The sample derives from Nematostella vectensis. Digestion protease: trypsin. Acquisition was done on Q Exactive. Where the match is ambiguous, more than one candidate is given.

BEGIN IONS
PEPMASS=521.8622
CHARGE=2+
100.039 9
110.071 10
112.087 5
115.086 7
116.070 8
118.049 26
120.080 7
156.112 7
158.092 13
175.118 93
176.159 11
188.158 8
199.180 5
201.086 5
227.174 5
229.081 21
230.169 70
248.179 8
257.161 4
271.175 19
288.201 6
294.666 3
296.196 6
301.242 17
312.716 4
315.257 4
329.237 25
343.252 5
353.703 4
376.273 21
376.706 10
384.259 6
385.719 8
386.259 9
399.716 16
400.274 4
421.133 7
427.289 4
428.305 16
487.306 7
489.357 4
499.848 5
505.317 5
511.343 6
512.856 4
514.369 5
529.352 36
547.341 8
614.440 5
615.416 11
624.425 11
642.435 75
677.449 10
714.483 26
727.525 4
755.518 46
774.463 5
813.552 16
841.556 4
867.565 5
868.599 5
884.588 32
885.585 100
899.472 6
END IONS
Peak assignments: 175.118: y1 +R, 288.201: y2 +L, 514.369: y4 +LL, 615.416: y5 +T, 714.483: y6 +V, 329.237: b1 +(+229.16)-V, 428.305: b2 +V, 529.352: b3 +T, 642.435: b4 +L, 755.518: b5 +L, 868.599: b6 +L, 158.092: y1-NH3, 271.175: y2-NH3, 384.259: y3-NH3, 511.343: b3-H2O, 624.425: b4-H2O, 301.242: a1, 614.440: a4, 727.525: a5, 512.856: parent-H2O++, 199.180: internal LL-CO, 227.174: internal LL, 427.289: internal VTLL, 112.087: Imm-R-NH3, 230.169: whole tag
Match: (+229.16)-VVTLLLR (0.99)
Formula: C46[13C]4H92N11[15N]O11
Bonds covered: 6 of 6
Organism: Nematostella vectensis
Measured neutral mass: 1041.710 Da
Stretches of unproven order: none